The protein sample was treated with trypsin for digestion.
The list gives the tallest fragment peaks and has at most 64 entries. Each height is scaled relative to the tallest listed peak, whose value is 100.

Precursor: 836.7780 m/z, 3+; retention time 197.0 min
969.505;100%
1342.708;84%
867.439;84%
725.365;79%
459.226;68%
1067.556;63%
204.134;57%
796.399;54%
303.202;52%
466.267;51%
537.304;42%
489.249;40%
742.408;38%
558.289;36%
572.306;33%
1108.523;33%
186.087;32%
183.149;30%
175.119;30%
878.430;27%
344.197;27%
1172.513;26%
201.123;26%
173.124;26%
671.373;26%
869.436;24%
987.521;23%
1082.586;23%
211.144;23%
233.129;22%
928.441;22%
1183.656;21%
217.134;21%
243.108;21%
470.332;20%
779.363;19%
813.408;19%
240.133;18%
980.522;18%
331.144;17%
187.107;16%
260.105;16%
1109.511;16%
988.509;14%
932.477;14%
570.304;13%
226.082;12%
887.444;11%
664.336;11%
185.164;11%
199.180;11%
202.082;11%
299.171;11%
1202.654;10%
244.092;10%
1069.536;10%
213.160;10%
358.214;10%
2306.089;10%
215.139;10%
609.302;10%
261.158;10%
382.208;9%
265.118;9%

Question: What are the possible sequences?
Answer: LPFVDVATGSLGQGVSIAAGMAYVGK (near certain, 99%)

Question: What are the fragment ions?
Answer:
- a2, 183.149
- GQ internal, 186.087
- y2-17, 187.107
- SL internal, 201.123
- y2, 204.134
- b2, 211.144
- GQG internal, 243.108
- AGM internal, 260.105
- LGQ internal, 299.171
- y3, 303.202
- AAGM internal, 331.144
- PFV internal, 344.197
- b3, 358.214
- PFVD internal, 459.226
- y4, 466.267
- y5, 537.304
- PFVDV internal, 558.289
- b5, 572.306
- b6, 671.373
- y7, 725.365
- b7, 742.408
- y8, 796.399
- y9, 867.439
- b10-18, 969.505
- y10, 980.522
- b10, 987.521
- y11, 1067.556
- b11-18, 1082.586
- b14, 1342.708

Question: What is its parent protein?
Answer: transketolase (A0A5K4F1T0), residues 107 to 132; number of other genes with the same peptide: 1.

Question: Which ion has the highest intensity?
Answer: You are looking at b10-18 at m/z 969.505, which corresponds to the first 10 residues (LPFVDVATGS), charge 1+ after loss of water.

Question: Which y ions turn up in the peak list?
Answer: y2, y3, y4, y5, y7, y8, y9, y10 and y11.

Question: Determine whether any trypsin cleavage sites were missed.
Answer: None present.